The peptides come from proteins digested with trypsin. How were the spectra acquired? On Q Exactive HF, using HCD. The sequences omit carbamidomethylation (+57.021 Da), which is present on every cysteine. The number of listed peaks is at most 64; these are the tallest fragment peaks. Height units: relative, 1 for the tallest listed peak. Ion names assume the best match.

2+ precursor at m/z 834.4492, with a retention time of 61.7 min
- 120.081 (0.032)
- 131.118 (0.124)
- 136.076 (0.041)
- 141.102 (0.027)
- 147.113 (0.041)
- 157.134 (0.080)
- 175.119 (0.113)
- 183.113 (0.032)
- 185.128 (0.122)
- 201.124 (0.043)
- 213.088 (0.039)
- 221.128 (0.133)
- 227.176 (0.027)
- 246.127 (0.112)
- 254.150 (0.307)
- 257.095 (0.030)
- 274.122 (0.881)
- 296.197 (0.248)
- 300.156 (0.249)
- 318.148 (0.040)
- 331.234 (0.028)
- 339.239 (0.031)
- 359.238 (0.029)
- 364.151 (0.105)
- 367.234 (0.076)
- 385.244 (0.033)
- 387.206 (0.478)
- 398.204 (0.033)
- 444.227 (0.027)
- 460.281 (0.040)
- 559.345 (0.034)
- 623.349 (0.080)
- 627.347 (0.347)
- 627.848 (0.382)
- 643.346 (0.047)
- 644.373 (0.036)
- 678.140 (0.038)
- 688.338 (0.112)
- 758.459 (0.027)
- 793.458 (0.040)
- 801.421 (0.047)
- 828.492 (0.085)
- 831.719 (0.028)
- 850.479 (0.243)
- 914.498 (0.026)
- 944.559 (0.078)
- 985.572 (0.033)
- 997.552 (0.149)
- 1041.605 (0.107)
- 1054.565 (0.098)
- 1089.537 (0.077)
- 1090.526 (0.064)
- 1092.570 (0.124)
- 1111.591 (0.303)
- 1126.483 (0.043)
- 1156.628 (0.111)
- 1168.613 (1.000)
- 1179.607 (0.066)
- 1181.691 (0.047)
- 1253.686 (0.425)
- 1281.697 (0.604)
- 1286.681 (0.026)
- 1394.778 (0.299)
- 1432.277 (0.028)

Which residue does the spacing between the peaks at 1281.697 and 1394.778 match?
Here the gap is 113.081, a match for leucine or isoleucine (L/I) with its residue mass of 113.084.

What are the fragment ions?
120.081 = Imm-F, 136.076 = Imm-Y, 157.134 = int. AL-CO, 175.119 = y1, 185.128 = int. AL, 227.176 = int. IL, 246.127 = a2, 274.122 = b2, 359.238 = y3, 387.206 = b3, 444.227 = int. CILG, 623.349 = y5, 793.458 = y7, 850.479 = y8, 997.552 = y9, 1054.565 = y10, 1111.591 = y11, 1168.613 = y12, 1281.697 = y13, 1394.778 = y14

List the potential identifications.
{"ICILGGGFGGLYTALR": 0.99}

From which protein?
Demethylphylloquinone reductase NdbB (ndbB, P73735), residues 8 to 23.

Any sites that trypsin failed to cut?
Zero missed sites.

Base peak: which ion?
The ion y12 accounts for m/z 1168.613: the last 12 residues (GGGFGGLYTALR), charge 1+.